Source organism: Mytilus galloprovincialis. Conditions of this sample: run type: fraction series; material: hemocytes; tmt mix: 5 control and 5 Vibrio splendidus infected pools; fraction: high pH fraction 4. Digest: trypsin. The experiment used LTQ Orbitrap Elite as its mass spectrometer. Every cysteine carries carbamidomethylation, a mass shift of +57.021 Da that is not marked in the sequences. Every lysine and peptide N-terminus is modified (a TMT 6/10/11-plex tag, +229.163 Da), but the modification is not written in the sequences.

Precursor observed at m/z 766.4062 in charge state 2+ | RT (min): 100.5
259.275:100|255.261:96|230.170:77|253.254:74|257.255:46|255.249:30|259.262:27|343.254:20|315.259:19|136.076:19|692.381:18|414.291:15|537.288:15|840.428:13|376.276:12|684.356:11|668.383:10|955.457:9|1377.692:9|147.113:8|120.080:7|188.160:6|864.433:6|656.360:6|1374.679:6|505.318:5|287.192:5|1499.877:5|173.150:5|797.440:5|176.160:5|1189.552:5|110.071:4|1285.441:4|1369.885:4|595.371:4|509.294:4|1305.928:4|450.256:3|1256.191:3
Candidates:
* LAYN(+0.98)GDYEK [0.99]
Calculated mass: 1530.7972 Da
Precursor mass error: +0.4 ppm
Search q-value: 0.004
Peaks accounted for: Imm-Y at 136.076, intact tag at 230.170, a1 at 315.259, b1 at 343.254, y1 at 376.276, b2 at 414.291, y2 at 505.318, y3 at 668.383, b4 at 692.381, y5 at 840.428, b6 at 864.433, y6 at 955.457, y8 at 1189.552